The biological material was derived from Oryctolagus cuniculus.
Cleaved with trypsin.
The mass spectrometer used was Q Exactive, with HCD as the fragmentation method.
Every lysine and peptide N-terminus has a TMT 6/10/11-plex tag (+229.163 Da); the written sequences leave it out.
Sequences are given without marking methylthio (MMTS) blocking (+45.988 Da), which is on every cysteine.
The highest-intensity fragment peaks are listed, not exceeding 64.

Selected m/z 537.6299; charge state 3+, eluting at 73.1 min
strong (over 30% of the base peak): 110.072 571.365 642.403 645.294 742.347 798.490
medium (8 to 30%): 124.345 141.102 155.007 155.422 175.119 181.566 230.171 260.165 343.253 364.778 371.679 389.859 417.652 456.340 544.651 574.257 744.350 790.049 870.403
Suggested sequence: LLDAVGAPACHLR 0.99
Modified residues: only the fixed ones; Chemical formula: C67[13C]4H120N19[15N]O18S2; Error: +2.7 ppm; Matched intensity: 73%; Source protein: Sec1 family domain containing 2 (SCFD2, G1SDX5); Protein's organism: Oryctolagus cuniculus; Order not fixed by the main ion series: C10-L12
Labelled peaks: 110.07 (Imm-H), 175.12 (y1), 230.17 (tag ion), 343.25 (b1), 371.68 (y6++), 456.34 (b2), 571.37 (b3), 574.26 (y4), 642.40 (b4), 645.29 (y5), 742.35 (y6), 798.49 (b6), 870.40 (y8)